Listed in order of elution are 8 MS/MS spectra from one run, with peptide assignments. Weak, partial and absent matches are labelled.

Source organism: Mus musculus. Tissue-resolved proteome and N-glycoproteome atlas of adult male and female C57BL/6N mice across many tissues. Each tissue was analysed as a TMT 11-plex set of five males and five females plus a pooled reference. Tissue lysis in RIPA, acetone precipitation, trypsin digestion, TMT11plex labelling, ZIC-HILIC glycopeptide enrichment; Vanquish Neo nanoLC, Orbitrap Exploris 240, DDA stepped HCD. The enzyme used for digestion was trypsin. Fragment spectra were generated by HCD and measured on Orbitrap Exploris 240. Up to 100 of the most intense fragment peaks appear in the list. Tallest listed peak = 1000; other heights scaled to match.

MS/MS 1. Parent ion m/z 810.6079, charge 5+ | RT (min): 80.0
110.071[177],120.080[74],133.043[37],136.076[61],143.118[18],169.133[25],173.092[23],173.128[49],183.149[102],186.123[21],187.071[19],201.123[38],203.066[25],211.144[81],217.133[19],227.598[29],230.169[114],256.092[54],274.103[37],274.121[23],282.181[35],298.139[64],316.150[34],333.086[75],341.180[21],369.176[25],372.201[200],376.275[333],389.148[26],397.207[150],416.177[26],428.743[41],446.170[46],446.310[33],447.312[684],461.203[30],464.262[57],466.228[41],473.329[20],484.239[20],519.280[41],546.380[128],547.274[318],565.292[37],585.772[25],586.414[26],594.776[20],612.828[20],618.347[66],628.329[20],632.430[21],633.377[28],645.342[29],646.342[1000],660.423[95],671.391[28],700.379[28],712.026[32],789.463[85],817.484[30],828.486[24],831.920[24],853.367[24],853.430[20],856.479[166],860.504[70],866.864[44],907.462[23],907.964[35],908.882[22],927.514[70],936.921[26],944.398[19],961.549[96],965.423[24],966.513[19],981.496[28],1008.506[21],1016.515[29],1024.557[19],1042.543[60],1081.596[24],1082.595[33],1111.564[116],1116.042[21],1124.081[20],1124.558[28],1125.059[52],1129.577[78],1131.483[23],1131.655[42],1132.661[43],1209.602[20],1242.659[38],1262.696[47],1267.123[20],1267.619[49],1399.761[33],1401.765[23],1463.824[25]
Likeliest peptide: [TMT6plex]-MGEVPLADSILC[Carbamidomethyl]DGLTDAFHNYHMGITAENVAK[TMT6plex] picked at isotope +1, probability 0.99
Peak labels: b4 at 646.342, y2 at 447.312, y1 at 376.275, b3 at 547.274, immonium H at 110.071, b6 at 856.479, internal PLAD at 397.207, y3 at 546.380, b9-H2O at 1111.564, tag ion at 230.169, internal PL-CO at 183.149, y7 at 961.549, y4 at 660.423, y5 at 789.463, internal PL at 211.144, b9 at 1129.577, internal C[Carbamidomethyl]DG at 333.086, immonium F at 120.080, b7 at 927.514, y6 at 860.504, a4 at 618.347, internal DSI-H2O at 298.139, immonium Y at 136.076, b8 at 1042.543, internal ADS-H2O at 256.092, y18^2 isotope at 1125.059, internal SI-CO at 173.128, y21^2 isotope at 1267.619, y10 at 1262.696, internal LC[Carbamidomethyl]DG at 446.170, y9 isotope at 1132.661, y9 at 1131.655, a3 at 519.280, b10 at 1242.659, internal SI at 201.123, immonium C(cam) at 133.043, internal ADS at 274.103, internal PLA at 282.181, y14^2 isotope at 907.964, internal DSI at 316.150, y11 at 1399.761, y16^2 at 1016.515, y18^2 at 1124.558, y11^2 at 700.379, internal TAEN at 416.177, internal LC[Carbamidomethyl]D at 389.148, internal DS at 203.066, a6 at 828.486, y14^2 at 907.462, internal LC[Carbamidomethyl] at 274.121, internal TA at 173.092, y18-NH3^2 at 1116.042, y20^2 at 1209.602, internal PLADS at 484.239, b4-H2O at 628.329, y21^2 at 1267.123, internal GE at 187.071

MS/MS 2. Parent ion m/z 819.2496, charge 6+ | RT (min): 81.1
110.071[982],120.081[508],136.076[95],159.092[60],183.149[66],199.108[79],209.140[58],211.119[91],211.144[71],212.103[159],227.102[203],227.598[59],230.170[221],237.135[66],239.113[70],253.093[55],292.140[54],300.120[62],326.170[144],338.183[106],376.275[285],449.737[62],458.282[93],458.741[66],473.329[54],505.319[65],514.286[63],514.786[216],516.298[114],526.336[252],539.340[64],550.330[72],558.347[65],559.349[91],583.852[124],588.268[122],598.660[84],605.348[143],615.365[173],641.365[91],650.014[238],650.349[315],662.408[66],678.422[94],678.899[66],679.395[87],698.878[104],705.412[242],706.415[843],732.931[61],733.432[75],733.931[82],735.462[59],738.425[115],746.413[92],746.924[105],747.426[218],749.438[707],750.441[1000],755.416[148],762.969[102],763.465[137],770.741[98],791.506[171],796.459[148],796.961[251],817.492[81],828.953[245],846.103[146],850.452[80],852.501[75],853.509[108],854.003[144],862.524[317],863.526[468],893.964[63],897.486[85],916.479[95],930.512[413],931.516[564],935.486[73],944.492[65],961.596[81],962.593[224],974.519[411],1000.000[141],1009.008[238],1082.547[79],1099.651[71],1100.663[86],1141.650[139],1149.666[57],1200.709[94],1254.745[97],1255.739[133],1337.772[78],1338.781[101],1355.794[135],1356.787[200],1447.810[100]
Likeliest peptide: [TMT6plex]-GTQVMTSLTSVLHDSTEFPNPEVFDPGHFLDDN[Deamidated]GNFK[TMT6plex]K[TMT6plex] picked at isotope +1, probability 0.70 or [TMT6plex]-GTQVMTSLTSVLHDSTEFPNPEVFDPGHFLDDNGN[Deamidated]FK[TMT6plex]K[TMT6plex] picked at isotope +1, probability 0.10
Peak labels, taking the likeliest candidate: immonium H at 110.071, immonium F at 120.081, y13^2 at 974.519, y13^3 isotope at 650.349, y1 at 376.275, y5^2 at 526.336, y10^2 at 828.953, y13^3 at 650.014, b17^2 at 1009.008, tag ion at 230.170, b4 at 615.365, y9^2 at 755.416, internal PEV at 326.170, b17-H2O^2 at 1000.000, y6^2 at 583.852, internal PEVFD at 588.268, b3 at 516.298, y8^2 at 698.878, b12 at 1447.810, b7-H2O at 916.479, b5 at 746.413, y7^2 at 641.365, y11^2 at 897.486, y11^3 at 598.660, b14^2 at 850.452, b18^2 at 1082.547, b16-H2O^2 at 935.486, b16^2 at 944.492, b15^2 at 893.964, y6-NH3 at 1149.666, internal PGH at 292.140

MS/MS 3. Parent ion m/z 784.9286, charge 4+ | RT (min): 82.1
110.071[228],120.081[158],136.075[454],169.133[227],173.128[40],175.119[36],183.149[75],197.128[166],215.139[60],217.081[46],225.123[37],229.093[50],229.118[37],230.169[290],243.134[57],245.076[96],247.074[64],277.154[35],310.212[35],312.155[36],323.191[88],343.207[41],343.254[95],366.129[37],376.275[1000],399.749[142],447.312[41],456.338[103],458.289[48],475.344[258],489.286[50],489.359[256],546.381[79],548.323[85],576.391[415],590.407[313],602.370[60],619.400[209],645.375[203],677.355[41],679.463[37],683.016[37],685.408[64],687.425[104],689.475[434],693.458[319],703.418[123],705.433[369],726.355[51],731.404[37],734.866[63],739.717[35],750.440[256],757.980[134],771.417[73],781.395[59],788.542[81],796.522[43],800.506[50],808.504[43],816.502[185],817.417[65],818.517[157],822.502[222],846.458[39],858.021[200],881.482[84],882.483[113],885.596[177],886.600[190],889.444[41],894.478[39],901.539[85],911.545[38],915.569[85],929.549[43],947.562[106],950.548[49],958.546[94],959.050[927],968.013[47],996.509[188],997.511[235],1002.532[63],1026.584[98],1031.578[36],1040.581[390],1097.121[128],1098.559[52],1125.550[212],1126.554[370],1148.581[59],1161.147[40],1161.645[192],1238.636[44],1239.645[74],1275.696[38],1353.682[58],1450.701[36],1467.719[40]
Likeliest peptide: [TMT6plex]-DSGQK[TMT6plex]PASESLVDETSDIESLLK[TMT6plex] picked at isotope +1, probability 0.30 or [TMT6plex]-NAQLDYVDLYIIHFPM[Oxidation]ALQPGDK[TMT6plex] picked at isotope +1, probability 0.10
Peak labels, taking the likeliest candidate: y1 at 376.275, y4 at 689.475, tag ion at 230.169, y2 at 489.359, y5 at 818.517, b11-NH3^2 at 771.417, y5-H2O at 800.506

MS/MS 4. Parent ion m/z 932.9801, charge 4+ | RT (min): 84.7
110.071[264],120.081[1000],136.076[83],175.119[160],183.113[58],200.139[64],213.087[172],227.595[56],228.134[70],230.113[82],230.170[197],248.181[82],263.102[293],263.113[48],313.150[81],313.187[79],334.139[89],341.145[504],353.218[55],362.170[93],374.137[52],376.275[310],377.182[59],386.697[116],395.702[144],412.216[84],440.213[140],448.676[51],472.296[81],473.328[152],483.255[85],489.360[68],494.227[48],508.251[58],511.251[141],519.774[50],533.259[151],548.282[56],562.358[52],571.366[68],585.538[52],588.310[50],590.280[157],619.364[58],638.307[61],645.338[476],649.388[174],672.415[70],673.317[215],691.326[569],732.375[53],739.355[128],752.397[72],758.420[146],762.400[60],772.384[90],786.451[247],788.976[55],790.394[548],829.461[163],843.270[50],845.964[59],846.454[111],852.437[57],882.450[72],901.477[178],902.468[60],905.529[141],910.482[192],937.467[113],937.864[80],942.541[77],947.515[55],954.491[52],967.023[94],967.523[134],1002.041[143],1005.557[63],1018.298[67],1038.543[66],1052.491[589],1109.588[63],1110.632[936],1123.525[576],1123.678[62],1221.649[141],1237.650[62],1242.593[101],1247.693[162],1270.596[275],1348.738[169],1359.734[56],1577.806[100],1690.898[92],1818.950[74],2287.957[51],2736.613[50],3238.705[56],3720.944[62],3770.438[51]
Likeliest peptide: [TMT6plex]-DGMGTVFDAFP[Oxidation]DQVAIQLNDTHPALAIPELMR picked at isotope +1, probability 0.90
Peak labels: immonium F at 120.081, y10 at 1110.632, b8 at 1052.491, b9 at 1123.525, b5 at 691.326, b6 at 790.394, y5 at 645.338, internal FD at 263.102, b10 at 1270.596, immonium H at 110.071, b5-H2O at 673.317, tag ion at 230.170, y12 at 1348.738, y7 at 829.461, y11 at 1247.693, y1 at 175.119, b4 at 590.280, b3 at 533.259, y6 at 758.420, y18^2 at 1002.041, b7 at 937.467, a10 at 1242.593, y14 at 1577.806, internal VFD at 362.170, y15 at 1690.898, b6-H2O at 772.384, internal FDA at 334.139, internal AIQ at 313.187, y8 at 942.541, y16 at 1818.950, internal QV at 228.134, internal QV-CO at 200.139, a6 at 762.400, y4 at 548.282, internal PALA at 353.218

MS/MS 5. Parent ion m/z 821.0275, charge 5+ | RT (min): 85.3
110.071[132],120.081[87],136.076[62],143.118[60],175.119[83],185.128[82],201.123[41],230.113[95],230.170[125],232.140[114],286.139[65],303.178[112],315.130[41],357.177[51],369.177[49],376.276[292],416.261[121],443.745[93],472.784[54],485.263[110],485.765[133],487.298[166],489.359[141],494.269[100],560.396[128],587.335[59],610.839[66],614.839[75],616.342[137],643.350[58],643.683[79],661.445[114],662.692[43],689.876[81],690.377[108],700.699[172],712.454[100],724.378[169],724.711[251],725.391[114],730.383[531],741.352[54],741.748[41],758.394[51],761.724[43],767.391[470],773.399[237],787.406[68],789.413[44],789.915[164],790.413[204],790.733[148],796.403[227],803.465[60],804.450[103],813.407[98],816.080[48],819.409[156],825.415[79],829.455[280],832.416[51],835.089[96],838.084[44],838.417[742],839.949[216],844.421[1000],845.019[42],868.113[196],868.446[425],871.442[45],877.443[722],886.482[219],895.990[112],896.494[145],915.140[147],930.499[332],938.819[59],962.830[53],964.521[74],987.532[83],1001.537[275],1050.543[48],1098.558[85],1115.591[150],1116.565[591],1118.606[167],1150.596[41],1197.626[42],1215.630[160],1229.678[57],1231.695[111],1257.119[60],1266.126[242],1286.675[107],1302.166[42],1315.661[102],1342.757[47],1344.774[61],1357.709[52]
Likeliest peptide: [TMT6plex]-MK[TMT6plex]PEFESAAEVLHGDAESSGVLAAVDATVNEALAGR picked at isotope +1, probability 0.99
Peak labels: b20^3 at 844.421, b21^3 at 877.443, y11 at 1116.565, y7 at 730.383, b17^3 at 767.391, y9 at 930.499, y8 at 829.455, y10 at 1001.537, b16^3 isotope at 724.711, b20^2 at 1266.126, b18^3 at 796.403, b10^2 isotope at 790.413, b15^3 at 700.699, b16^3 at 724.378, y5 at 487.298, b10^2 at 789.915, y12 at 1215.630, b22^3 at 915.140, b12^2 isotope at 896.494, y6 at 616.342, immonium H at 110.071, tag ion at 230.170, y4 at 416.261, y2 at 232.140, b9^2 at 725.391, y3 at 303.178, b12^2 at 895.990, b8^2 isotope at 690.377, y13 at 1286.675, b21^2 at 1315.661, internal SAA at 230.113, immonium F at 120.081, y11-H2O at 1098.558, y1 at 175.119, internal LA at 185.128, b8^2 at 689.876, b13^3 isotope at 643.683, b19^3 at 825.415, b13^2 at 964.521, b6^2 at 610.839, internal AVD at 286.139, b20-H2O^2 at 1257.119, b23^3 at 938.819, b13^3 at 643.350, b4^2 at 472.784, y14 at 1357.709, internal AAVD at 357.177, b15^2 at 1050.543, y12-H2O at 1197.626, internal TV at 201.123, internal NEA at 315.130

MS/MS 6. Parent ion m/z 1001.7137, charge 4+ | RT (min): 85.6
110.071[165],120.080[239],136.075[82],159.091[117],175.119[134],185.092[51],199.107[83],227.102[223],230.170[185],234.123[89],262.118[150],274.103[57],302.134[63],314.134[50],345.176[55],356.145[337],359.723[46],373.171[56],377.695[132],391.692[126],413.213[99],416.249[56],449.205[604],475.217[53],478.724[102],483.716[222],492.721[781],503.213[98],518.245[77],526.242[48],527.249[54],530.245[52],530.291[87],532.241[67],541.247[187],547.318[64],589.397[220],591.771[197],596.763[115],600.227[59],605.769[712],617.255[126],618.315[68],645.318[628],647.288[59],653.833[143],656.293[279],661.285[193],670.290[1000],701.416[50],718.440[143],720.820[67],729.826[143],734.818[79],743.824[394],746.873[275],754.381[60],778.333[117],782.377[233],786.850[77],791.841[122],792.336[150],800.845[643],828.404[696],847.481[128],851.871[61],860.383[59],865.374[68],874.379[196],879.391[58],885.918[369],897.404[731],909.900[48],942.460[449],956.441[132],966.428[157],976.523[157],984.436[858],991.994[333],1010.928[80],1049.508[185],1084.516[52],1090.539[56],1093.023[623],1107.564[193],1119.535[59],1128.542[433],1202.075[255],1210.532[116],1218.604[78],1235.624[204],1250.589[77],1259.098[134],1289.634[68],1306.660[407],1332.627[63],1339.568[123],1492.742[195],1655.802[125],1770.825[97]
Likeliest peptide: [TMT6plex]-WNDHDSPEEFNFASDVLDYWAQMEEEGK[TMT6plex]R picked at isotope +1, probability 0.99
Peak labels: b9^2 at 670.290, b6 at 984.436, b6^2 at 492.721, b5 at 897.404, b8^2 at 605.769, y11^2 at 828.404, b11^2 at 800.845, b3 at 645.318, y16^2 at 1093.023, b5^2 at 449.205, y13^2 at 942.460, y17^2 at 1128.542, y9 at 1306.660, b10^2 at 743.824, y12^2 at 885.918, internal PEE at 356.145, y14^2 at 991.994, y10^2 at 746.873, y18^2 at 1202.075, immonium F at 120.080, b4 at 782.377, internal PE at 227.102, b6-H2O^2 at 483.716, y3 at 589.397, y8 at 1235.624, b12^2 at 874.379, y10 at 1492.742, b9-H2O^2 at 661.285, y7 at 1107.564, b7^2 at 541.247, y15^2 at 1049.508, tag ion at 230.170, immonium H at 110.071, b6-H2O at 966.428, y6 at 976.523, b11-NH3^2 at 792.336, internal FN at 262.118, y4 at 718.440, y9^2 at 653.833, y19^2 at 1259.098, y1 at 175.119, a6 at 956.441, y5 at 847.481, b4^2 at 391.692, internal PEEFN at 617.255, y11 at 1655.802, b9 at 1339.568, b11-H2O^2 at 791.841, immonium W at 159.091, b8 at 1210.532, b8-H2O^2 at 596.763, internal PEEF at 503.213, y12 at 1770.825, internal FN-CO at 234.123, b2 at 530.291, internal PE-CO at 199.107, immonium Y at 136.075, b15^2 at 1010.928, b10-H2O^2 at 734.818, y8-NH3 at 1218.604, y19-NH3^2 at 1250.589, y8^2 at 618.315, y9-NH3 at 1289.634, b12-H2O^2 at 865.374, b7-H2O^2 at 532.241, internal SDV at 302.134, y20^2 at 1332.627, a4 at 754.381, y17-H2O^2 at 1119.535, b5-H2O at 879.391, internal ASD at 274.103, internal ASDV at 373.171, b1 at 416.249, y7-NH3 at 1090.539, y16-NH3^2 at 1084.516, internal SP at 185.092, internal SPE at 314.134, y4-NH3 at 701.416, b13^2 at 909.900, y4^2 at 359.723

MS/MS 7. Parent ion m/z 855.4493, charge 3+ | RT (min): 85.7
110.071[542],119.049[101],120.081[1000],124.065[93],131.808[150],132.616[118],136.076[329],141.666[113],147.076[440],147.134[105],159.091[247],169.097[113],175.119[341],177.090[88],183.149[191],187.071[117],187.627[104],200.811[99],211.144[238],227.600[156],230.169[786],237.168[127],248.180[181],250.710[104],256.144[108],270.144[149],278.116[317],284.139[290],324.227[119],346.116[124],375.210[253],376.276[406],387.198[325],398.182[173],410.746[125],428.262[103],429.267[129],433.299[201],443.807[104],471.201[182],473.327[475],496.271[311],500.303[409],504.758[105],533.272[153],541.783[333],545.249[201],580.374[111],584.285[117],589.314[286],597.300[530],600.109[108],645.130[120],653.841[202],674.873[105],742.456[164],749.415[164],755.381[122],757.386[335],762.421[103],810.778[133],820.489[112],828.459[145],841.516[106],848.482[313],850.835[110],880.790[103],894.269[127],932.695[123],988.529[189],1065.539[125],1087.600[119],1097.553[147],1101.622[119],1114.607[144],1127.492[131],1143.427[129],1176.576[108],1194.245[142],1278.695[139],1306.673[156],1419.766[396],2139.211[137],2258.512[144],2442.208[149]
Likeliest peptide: [TMT6plex]-HEPVGVC[Carbamidomethyl]GQIIPWNFPLLMQ, probability 0.99
Peak labels: immonium F at 120.081, tag ion at 230.169, immonium H at 110.071, b9^2 at 597.300, y1 at 147.076, b11 at 1419.766, y2 at 278.116, b6 at 848.482, b2 at 496.271, b5^2 at 375.210, immonium W at 159.091, b10^2 at 653.841, internal PWNF at 545.249, internal PWN at 398.182, b5 at 749.415, b10 at 1306.673, b8^2 at 533.272, b8 at 1065.539, internal C[Carbamidomethyl]GQ at 346.116, internal IIP at 324.227, a6 at 820.489, b9-NH3 at 1176.576, b7^2 at 504.758

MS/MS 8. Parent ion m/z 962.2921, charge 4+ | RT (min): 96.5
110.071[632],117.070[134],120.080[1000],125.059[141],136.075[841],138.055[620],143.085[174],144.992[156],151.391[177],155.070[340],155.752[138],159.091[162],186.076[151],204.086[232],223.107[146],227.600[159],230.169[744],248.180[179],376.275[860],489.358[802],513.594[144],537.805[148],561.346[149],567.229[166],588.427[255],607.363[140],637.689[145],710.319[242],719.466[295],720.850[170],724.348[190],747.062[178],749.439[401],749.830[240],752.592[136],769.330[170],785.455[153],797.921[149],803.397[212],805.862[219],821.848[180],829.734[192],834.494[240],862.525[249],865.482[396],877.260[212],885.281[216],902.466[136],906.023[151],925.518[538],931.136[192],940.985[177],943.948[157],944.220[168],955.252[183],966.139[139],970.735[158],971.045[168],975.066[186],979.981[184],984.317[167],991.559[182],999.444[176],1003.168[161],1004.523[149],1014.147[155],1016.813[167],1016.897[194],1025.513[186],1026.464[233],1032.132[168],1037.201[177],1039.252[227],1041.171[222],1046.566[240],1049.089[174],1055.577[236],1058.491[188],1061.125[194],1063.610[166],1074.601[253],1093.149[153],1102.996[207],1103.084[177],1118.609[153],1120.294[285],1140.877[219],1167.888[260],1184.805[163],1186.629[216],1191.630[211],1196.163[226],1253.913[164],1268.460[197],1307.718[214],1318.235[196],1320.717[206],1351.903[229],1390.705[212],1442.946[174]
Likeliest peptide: [TMT6plex]-TYLAALETLDN[Deamidated]GK[TMT6plex]PYVISYLVDLDMVLK[TMT6plex], probability 0.90
Peak labels: y1 at 376.275, immonium Y at 136.075, y2 at 489.358, tag ion at 230.169, b13^2 at 925.518, b5 at 749.439, y4 at 719.466, y3 at 588.427, b8-H2O at 1074.601, b6 at 862.525, y5 at 834.494, b15-H2O^2 at 1046.566, b15^2 at 1055.577, b18-H2O^2 at 1196.163, b10 at 1320.717, b7 at 991.559, b3 at 607.363